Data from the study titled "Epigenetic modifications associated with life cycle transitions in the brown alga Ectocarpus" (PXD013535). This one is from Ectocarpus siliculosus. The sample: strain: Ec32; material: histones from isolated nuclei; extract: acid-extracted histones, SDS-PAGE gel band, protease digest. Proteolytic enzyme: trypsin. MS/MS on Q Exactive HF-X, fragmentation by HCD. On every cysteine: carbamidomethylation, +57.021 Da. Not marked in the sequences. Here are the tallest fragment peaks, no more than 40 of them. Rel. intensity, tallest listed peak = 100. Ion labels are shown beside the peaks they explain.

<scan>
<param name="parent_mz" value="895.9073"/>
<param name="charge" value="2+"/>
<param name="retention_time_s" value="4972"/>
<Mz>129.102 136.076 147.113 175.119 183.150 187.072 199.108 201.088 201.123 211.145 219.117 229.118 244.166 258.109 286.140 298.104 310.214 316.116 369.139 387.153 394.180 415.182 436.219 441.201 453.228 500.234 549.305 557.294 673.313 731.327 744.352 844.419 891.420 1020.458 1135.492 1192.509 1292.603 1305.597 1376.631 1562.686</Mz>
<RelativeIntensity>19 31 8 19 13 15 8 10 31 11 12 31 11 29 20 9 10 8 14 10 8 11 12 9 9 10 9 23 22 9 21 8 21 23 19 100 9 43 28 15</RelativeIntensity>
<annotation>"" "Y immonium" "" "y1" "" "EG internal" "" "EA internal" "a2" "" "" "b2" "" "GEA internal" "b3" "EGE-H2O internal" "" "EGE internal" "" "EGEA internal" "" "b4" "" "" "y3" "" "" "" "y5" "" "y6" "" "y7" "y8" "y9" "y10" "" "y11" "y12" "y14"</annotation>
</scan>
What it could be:
* VEGEALGDEFAGYMFR [0.99]
PTMs: none | Theoretical neutral mass: 1789.7981 Da | Matched intensity: 72% | Bonds covered: 12 of 15 | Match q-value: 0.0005 | Species: Ectocarpus siliculosus | Observed mass: 1789.800 Da | Peptide ends: one end was not made by the enzyme | Order not fixed by the main ion series: V1-E2, G12-Y13, M14-F15